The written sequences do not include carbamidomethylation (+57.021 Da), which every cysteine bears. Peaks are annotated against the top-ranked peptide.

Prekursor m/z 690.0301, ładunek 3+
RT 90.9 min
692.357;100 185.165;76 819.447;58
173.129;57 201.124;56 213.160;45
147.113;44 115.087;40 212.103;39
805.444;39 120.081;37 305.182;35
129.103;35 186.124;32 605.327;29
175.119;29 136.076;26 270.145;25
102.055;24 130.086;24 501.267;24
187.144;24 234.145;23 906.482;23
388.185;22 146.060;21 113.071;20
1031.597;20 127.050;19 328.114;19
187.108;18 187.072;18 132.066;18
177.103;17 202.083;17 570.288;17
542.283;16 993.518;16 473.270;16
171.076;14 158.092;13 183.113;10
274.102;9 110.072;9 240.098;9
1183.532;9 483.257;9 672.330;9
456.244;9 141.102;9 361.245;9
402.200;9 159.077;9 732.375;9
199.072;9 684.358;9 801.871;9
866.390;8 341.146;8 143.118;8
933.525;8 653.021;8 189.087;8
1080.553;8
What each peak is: y7+ = 692.357; a2+ = 173.129; b2+ = 201.124; y1+ = 147.113; y8+ = 805.444; y3+ = 305.182; y1-H2O+ = 129.103; y6+ = 605.327; b3-H2O+ = 270.145; y1-NH3+ = 130.086; b5+ = 501.267; y2+ = 234.145; y9+ = 906.482; int. SSNV = 388.185; y10+ = 993.518; a5+ = 473.270; b2-H2O+ = 183.113; b5-H2O+ = 483.257; b4+ = 402.200; y14++ = 684.358; y11+ = 1080.553
Best match: LSSNVTVSVTSSTISSNVASK
Chance of being right: 99%
Close rivals: none found
Modifications: none
Calculated monoisotopic mass: 2067.0695 Da
Share of listed intensity explained: 42%
Cleavages seen: 13 of 20
Protein match: Keratin, type II cytoskeletal 2 epidermal (KRT2, P35908)
Location: 495-515
Observed mass: 2067.068 Da
Residues the ladder does not order: L1-S2, S3-N4, T6-V7, S8-T10, S16-V18

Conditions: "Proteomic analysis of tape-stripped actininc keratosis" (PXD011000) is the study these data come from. Organism(s): Homo sapiens. Digestion enzyme: trypsin. The spectra come from Q Exactive, and fragmentation was by HCD.